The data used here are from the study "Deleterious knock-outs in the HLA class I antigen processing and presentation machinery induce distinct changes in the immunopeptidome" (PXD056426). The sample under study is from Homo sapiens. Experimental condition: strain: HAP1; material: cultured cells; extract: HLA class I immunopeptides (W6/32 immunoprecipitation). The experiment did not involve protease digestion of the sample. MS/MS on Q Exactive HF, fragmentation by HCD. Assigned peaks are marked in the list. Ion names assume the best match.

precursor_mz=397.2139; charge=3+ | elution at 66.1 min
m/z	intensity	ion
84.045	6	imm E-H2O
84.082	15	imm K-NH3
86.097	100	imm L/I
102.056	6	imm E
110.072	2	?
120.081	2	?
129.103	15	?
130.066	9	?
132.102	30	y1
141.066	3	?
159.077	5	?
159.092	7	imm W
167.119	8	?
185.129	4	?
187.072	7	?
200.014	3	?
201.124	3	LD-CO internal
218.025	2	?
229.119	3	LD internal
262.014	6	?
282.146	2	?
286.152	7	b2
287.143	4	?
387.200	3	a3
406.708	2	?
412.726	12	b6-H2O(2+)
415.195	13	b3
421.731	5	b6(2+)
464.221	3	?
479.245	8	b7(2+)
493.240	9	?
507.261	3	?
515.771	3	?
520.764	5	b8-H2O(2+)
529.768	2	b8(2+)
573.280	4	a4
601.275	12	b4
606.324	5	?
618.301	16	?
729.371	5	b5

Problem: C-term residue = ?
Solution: Leucine or isoleucine, i.e. L/I.

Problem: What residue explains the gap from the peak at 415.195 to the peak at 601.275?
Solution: The observed gap, 186.080, agrees with the residue mass of tryptophan (W), 186.079.

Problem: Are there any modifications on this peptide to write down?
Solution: No modifications to list.

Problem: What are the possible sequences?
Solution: REEWKLDTL
ID confidence: secure, 99%